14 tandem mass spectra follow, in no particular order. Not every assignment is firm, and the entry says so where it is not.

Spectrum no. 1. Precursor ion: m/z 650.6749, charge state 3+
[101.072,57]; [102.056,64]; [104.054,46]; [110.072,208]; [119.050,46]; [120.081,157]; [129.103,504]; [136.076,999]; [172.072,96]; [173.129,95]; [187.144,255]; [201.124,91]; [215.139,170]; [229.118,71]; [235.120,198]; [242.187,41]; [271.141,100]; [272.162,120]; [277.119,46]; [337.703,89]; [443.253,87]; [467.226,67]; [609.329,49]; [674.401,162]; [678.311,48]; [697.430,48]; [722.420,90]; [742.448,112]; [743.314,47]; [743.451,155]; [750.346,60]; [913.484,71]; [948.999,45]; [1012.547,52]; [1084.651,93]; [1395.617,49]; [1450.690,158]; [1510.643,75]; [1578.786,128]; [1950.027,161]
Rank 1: SLAVKGEGAELYDLDGRR via the M+1 peak [60%]
Fragment annotation:
102.056,imm E
136.076,imm Y
173.129,a2
201.124,b2
272.162,b3
1450.690,y13
1578.786,y14

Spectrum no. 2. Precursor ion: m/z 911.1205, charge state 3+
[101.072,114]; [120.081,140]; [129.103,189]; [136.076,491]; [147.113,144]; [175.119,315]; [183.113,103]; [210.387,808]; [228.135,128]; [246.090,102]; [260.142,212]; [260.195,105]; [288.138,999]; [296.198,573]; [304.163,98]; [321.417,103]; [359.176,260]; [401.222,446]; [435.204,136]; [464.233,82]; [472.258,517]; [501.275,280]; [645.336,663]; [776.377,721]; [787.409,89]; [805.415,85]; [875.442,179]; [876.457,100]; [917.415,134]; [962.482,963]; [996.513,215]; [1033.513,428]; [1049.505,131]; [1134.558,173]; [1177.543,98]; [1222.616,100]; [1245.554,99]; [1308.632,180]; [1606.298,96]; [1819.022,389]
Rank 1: LC[+71.0371]IAP[+15.9949]TGSISYVQSSTASVMPIMER via the M+3 peak [90%]
From protein: Ribonucleoside-diphosphate reductase subunit alpha (nrdE, P50620)
Fragment annotation:
101.072,imm Q
136.076,imm Y
175.119,y1
228.135,internal VQ
260.142,a2
288.138,b2
304.163,y2
359.176,internal C[+71.0371]IA
401.222,b3
435.204,y3
472.258,b4
645.336,y5
776.377,y6
875.442,y7
962.482,y8
1033.513,y9
1134.558,y10
1308.632,y12

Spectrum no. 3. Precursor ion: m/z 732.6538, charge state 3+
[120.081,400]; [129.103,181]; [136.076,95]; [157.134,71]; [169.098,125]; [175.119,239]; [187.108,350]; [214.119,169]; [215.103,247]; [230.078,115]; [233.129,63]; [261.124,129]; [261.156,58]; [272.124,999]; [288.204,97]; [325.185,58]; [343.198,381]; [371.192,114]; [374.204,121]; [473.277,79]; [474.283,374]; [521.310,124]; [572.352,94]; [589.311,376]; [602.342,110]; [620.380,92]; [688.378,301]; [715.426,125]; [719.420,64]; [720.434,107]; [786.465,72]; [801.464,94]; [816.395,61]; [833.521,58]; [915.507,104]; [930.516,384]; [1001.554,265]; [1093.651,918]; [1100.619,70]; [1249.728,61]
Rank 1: DNSEYFEGSDLNLVDWLR + an aluminium ion in place of three protons (+23.958 Da) (site open) [40%]
Fragment annotation:
120.081,imm F
136.076,imm Y
175.119,y1
230.078,b2
288.204,y2
474.283,y3
589.311,y4
688.378,y5
801.464,y6
915.507,y7

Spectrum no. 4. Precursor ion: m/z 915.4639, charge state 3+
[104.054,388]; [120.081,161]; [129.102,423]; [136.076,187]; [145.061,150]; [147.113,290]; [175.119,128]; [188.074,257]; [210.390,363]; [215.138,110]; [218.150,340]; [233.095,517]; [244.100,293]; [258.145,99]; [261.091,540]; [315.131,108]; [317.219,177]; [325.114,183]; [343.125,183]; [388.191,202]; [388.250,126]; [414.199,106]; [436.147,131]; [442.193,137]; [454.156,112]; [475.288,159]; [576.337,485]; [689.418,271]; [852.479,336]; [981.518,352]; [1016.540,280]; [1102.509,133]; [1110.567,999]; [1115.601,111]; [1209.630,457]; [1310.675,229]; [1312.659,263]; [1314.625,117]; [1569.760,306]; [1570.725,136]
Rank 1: KDFEDVFEKYDVIVGPTTPTPAFK via the M+1 peak [60%]
Fragment annotation:
120.081,imm F
129.102,y1-H2O
136.076,imm Y
147.113,y1
1016.540,y10
1115.601,y11

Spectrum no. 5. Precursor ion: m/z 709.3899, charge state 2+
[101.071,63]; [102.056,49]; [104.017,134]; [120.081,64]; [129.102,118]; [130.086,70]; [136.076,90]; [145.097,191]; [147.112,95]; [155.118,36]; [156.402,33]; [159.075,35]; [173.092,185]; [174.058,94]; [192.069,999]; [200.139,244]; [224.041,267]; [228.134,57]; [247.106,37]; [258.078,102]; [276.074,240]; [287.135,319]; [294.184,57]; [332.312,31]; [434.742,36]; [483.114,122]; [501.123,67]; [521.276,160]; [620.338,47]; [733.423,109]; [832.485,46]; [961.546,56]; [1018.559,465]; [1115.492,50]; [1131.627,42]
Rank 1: unidentified

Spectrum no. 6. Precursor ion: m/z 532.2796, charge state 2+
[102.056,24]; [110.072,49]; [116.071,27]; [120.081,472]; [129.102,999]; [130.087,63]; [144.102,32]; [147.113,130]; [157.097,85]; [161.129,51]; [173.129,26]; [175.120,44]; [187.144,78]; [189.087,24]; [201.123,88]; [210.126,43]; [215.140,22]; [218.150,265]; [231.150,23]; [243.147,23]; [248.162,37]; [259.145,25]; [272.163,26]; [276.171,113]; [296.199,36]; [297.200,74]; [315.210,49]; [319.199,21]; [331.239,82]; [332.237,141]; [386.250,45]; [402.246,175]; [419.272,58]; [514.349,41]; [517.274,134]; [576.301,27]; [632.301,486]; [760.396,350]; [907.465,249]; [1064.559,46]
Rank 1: GVFKDDAAAR(me) [30%]; alternatively GVFKDD(me)AAAR [20%]
Fragment annotation for the leading candidate:
120.081,imm F
129.102,a2
157.097,b2
243.147,y2-NH3
276.171,a3
402.246,y4
517.274,y5
632.301,y6
760.396,y7
907.465,y8

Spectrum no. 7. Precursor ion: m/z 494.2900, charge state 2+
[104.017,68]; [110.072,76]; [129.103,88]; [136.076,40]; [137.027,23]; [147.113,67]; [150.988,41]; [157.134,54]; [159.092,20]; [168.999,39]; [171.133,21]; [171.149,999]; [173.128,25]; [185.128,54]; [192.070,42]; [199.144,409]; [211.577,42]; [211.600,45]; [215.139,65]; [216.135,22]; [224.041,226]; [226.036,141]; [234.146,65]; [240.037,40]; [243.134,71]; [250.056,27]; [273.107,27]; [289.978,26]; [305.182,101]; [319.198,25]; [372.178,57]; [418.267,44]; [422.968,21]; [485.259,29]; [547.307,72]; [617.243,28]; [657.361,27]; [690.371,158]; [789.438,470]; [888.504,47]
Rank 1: VVVE(me)EIASK [85%]
Modified residues: methylation on E4 | Calculated monoisotopic mass: 986.5648 Da | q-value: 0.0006 | From protein: Large ribosomal subunit protein uL10 (rplJ, P42923)
Fragment annotation:
129.103,y1-H2O
147.113,y1
157.134,internal IA-CO
171.149,a2
185.128,internal IA
199.144,b2
215.139,internal VE(me)-CO
216.135,y2-H2O
234.146,y2
243.134,internal VE(me)
273.107,internal E(me)E
305.182,y3
372.178,internal VE(me)E
418.267,y4
485.259,internal VE(me)EI
547.307,y5
690.371,y6
789.438,y7
888.504,y8

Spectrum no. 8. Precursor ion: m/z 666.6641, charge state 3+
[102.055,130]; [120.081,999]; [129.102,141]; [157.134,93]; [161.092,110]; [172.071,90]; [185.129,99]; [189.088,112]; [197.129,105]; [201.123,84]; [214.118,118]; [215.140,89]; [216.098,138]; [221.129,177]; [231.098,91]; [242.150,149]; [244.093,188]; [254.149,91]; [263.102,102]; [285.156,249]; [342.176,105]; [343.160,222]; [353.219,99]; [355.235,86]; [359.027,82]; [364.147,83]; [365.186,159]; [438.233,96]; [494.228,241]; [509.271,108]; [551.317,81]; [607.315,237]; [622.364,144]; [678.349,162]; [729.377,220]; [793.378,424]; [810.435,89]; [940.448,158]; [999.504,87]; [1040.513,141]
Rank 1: VNQ(deam)IGTLTETFDAIEM(ox)AK [50%]; alternatively VNQIGTLTETFDAIEM(ox)AK via the M+1 peak [20%]; alternatively VN(deam)QIGTLTETFDAIEM(ox)AK [10%]
From protein: Enolase (eno, P37869)
Fragment annotation for the leading candidate:
102.055,imm E
120.081,imm F
129.102,y1-H2O
157.134,internal AI-CO
185.129,internal AI
197.129,internal TL-H2O
201.123,y2-NH3
214.118,b2
215.140,internal TL
216.098,internal NQ(deam)-CO
231.098,internal TE
244.093,internal NQ(deam)
263.102,internal FD
343.160,b3
365.186,y3
438.233,b4-H2O
494.228,y4
607.315,y5
678.349,y6
729.377,y7-CH4SO
793.378,y7
810.435,b8-H2O
940.448,y8
1040.513,b10-H2O

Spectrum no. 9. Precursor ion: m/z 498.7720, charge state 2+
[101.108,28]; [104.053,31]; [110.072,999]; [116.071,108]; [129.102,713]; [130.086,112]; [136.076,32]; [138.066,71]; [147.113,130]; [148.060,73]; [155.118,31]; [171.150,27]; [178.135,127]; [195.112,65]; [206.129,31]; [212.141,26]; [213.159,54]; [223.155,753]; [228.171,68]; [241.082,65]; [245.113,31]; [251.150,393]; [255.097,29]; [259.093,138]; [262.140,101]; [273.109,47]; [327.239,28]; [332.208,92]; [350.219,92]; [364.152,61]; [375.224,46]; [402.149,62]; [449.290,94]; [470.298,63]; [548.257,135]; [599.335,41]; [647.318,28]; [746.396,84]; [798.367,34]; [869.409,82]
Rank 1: HIVVKE(me)EE [55%]; alternatively HIVVKEE(me)E [30%]
From protein: Small ribosomal subunit protein bS6 (rpsF, P21468)
Fragment annotation for the leading candidate:
101.108,imm K
110.072,imm H
148.060,y1
213.159,internal IV
223.155,a2
228.171,internal VK
245.113,internal E(me)E-CO
251.150,b2
255.097,internal E(me)E-H2O
259.093,y2-H2O
273.109,internal E(me)E
327.239,internal VVK
332.208,b3-H2O
350.219,b3
402.149,y3-H2O
449.290,b4
470.298,internal VVKE(me)
548.257,y4
647.318,y5
746.396,y6

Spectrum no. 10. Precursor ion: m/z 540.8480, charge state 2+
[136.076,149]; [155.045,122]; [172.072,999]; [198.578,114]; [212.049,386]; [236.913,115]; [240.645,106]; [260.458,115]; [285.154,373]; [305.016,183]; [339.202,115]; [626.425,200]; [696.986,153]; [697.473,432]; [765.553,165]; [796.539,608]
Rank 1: GNIVAIRPLK [90%]
Modified residues: none | Calculated monoisotopic mass: 1079.6815 Da | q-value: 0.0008 | From protein: Cell shape-determining protein Mbl (mbl, P39751) | Peptide ends: one end was not made by the enzyme
Fragment annotation:
155.045,b2-NH3
172.072,b2
285.154,b3
626.425,y5
697.473,y6
796.539,y7

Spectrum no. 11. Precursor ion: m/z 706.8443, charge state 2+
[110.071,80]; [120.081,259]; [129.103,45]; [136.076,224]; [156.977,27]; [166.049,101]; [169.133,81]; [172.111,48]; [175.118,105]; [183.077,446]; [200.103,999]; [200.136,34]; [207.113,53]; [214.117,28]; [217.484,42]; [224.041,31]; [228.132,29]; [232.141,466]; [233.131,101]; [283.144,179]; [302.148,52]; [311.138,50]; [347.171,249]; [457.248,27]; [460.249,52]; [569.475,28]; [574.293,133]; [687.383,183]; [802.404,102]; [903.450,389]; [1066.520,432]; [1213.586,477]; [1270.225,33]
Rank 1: AQFYTDLNIDGR [99%]
Modified residues: none | Calculated monoisotopic mass: 1411.6732 Da | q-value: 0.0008 | From protein: DNA-directed RNA polymerase subunit delta (rpoE, P12464) | Peptide ends: one end was not made by the enzyme
Fragment annotation:
120.081,imm F
136.076,imm Y
175.118,y1
183.077,b2-NH3
200.103,b2
228.132,internal LN
232.141,y2
283.144,internal FY-CO
311.138,internal FY
347.171,b3
460.249,y4
574.293,y5
687.383,y6
802.404,y7
903.450,y8
1066.520,b9
1213.586,y10

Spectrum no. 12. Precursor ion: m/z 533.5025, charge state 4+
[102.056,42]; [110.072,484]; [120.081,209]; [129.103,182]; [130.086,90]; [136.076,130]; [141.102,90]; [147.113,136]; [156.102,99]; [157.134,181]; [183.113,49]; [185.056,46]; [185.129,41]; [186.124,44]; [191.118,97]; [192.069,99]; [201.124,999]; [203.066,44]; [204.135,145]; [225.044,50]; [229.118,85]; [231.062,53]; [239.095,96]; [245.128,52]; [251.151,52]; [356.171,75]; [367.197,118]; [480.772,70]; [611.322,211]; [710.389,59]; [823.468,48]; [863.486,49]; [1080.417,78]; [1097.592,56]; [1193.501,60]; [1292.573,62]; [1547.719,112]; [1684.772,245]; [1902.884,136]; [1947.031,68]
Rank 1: DIAFHSMCEHHLVPFYGK [90%]
From protein: GTP cyclohydrolase 1 (folE, P19465)
Fragment annotation:
102.056,imm E
110.072,imm H
120.081,imm F
129.103,y1-H2O
130.086,y1-NH3
136.076,imm Y
147.113,y1
157.134,internal IA-CO
185.129,internal IA
186.124,y2-H2O
201.124,a2
204.135,y2
229.118,b2
245.128,internal PF
251.151,internal HL
356.171,internal AFH
367.197,y3
480.772,y8^2
611.322,y5
710.389,y6
823.468,y7
1097.592,y9
1547.719,y13
1684.772,y14
1902.884,y16

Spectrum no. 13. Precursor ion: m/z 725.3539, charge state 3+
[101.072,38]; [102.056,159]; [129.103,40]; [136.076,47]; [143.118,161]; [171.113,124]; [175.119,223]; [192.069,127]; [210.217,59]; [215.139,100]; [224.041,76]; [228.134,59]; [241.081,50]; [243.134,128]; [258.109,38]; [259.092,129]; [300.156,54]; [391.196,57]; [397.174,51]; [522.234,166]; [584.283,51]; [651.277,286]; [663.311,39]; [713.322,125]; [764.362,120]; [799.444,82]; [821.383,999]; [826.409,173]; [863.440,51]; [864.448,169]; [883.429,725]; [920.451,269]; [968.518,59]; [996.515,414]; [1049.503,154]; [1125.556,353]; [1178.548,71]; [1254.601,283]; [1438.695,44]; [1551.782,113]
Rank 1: RPNTDELGLEQ(deam)VGIEMTDR [99%]
Modified residues: deamidation on Q11 | Calculated monoisotopic mass: 2173.0321 Da | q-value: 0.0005 | From protein: Dihydrolipoyl dehydrogenase (pdhD, P21880)
Fragment annotation:
102.056,imm E
143.118,internal LG-CO
171.113,internal LG
175.119,y1
215.139,internal EL-CO
241.081,internal EQ(deam)-H2O
243.134,internal EL
259.092,internal EQ(deam)
300.156,internal ELG
391.196,y3
522.234,y4
584.283,b5
651.277,y5
713.322,b6
764.362,y6
821.383,y7
826.409,b7
883.429,b8
920.451,y8
968.518,a9
996.515,b9
1049.503,y9
1125.556,b10
1178.548,y10
1254.601,b11

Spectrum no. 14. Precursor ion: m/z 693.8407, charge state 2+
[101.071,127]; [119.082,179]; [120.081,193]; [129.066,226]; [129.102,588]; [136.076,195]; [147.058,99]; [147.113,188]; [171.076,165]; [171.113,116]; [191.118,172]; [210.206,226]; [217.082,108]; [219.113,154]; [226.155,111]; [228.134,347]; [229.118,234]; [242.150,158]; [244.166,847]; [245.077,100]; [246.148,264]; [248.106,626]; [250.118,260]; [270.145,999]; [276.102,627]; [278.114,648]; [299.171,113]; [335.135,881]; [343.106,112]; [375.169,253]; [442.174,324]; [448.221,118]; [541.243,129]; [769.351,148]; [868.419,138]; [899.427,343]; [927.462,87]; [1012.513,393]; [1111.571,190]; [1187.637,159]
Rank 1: TC[+71.0371]VIGN[-17.0265]GMVVDPK [35%]
Fragment annotation:
129.102,y1-H2O
147.113,y1
226.155,y2-H2O
244.166,y2
248.106,a2
276.102,b2
343.106,internal GN[-17.0265]GM
375.169,b3
899.427,y9
1012.513,y10
1111.571,y11

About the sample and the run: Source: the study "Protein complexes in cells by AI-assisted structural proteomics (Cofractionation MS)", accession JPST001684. Biological source: Bacillus subtilis subsp. subtilis str. 168. Cleaved with trypsin. Instrument of acquisition: Q Exactive.